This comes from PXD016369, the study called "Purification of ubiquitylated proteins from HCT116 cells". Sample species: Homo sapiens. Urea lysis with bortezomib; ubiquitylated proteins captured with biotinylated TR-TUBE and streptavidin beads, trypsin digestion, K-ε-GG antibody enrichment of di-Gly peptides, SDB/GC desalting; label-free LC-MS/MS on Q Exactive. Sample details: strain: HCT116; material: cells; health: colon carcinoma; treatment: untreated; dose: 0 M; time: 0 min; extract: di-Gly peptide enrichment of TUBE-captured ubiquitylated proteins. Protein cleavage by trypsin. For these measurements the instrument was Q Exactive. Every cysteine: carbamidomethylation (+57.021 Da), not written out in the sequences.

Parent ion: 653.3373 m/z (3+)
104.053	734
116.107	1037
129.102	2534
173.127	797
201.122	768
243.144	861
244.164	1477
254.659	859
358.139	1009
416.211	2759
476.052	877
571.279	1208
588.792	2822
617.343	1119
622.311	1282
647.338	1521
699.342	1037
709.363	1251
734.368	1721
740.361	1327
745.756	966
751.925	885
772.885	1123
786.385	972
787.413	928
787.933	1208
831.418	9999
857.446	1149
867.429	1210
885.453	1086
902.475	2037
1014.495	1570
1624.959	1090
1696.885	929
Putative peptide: ISDVHFSVK[GG]PSASASSPK (highly likely, 90%)
Modifications: a diglycine remnant of ubiquitin on K9; Chemical formula: C85H136N24O29; Mass error: -0.2 ppm; Cleavages seen: 8 of 17; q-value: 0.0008; Protein match: Chromobox protein homolog 6 (CBX6, O95503); Protein positions: 92-109; Residues the ladder does not order: I1-S2, D3-F6, A12-S16, P17-K18
Peak identities: 129.102 y1-H2O, 173.127 a2, 201.122 b2, 244.164 y2, 416.211 y9++, 647.338 y7, 699.342 b6, 734.368 y8, 786.385 b7, 831.418 y9, 857.446 a8, 867.429 b8-H2O, 885.453 b8